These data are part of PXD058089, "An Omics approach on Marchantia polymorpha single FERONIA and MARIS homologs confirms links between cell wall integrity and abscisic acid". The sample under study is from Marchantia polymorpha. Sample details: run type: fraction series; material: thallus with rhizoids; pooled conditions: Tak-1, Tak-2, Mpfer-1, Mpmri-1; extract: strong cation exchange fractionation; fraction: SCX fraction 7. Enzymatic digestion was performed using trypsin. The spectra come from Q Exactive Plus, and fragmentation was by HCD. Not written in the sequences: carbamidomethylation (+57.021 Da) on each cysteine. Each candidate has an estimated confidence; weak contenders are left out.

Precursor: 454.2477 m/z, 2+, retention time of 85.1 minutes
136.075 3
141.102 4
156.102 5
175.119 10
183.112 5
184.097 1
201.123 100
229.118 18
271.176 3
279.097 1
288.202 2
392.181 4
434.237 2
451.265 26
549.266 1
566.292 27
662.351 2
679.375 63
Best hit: DILDYLR (strong)
Mods: none
Theoretical neutral mass: 906.4811 Da
Intensity explained: 95%
Residues whose order the peaks leave open: D1-I2
What each peak is:
m/z 175.119: y1 +R
m/z 288.202: y2 +L
m/z 451.265: y3 +Y
m/z 566.292: y4 +D
m/z 679.375: y5 +L
m/z 229.118: b2 +DI
m/z 271.176: y2-NH3
m/z 434.237: y3-NH3
m/z 549.266: y4-NH3
m/z 662.351: y5-NH3
m/z 201.123: a2
m/z 279.097: int. DY
m/z 392.181: int. LDY
m/z 136.075: immonium Y